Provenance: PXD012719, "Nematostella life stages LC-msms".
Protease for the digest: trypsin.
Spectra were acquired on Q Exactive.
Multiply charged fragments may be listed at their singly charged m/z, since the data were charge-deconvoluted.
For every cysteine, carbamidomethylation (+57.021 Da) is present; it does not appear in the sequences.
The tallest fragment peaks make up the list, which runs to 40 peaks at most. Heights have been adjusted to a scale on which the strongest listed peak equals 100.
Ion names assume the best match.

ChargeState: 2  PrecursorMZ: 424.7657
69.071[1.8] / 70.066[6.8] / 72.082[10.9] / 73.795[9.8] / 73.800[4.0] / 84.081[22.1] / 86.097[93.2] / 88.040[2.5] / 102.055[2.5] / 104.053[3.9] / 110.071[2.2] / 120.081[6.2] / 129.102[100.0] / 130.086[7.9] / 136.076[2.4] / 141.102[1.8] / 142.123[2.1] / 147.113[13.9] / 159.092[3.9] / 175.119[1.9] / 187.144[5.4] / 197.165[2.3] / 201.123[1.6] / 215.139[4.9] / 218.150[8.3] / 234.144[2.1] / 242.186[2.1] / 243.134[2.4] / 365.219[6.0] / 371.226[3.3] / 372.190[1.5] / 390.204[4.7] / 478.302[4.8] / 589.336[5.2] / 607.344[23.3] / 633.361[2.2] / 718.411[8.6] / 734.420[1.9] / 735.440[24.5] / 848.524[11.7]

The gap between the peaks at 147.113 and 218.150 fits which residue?
The residue matching the gap of 71.037 is alanine (A), residue mass 71.037.

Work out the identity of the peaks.
imm. K-NH3	84.081
imm. L/I	86.097
imm. E	102.055
imm. F	120.081
y1-H2O	129.102
y1-NH3	130.086
y1	147.113
y2-NH3	201.123
internal-EL-CO	215.139
y2	218.150
b4-NH3++	234.144
b2	242.186
internal-EL	243.134
y3	365.219
b3	371.226
internal-ELF-H2O	372.190
internal-ELF	390.204
y4	478.302
y5-H2O	589.336
y5	607.344
y6-NH3	718.411
y6	735.440
p	848.524

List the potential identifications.
- LKELFAK - 99%

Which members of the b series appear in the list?
b2 and b3.

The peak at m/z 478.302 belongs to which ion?
The peak at m/z 478.302 comes from y4, that is, the last 4 residues (LFAK), charge 1+.

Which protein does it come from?
Thioredoxin (NEMVEDRAFT_v1g236543, A7RQN2), residues 94 to 100.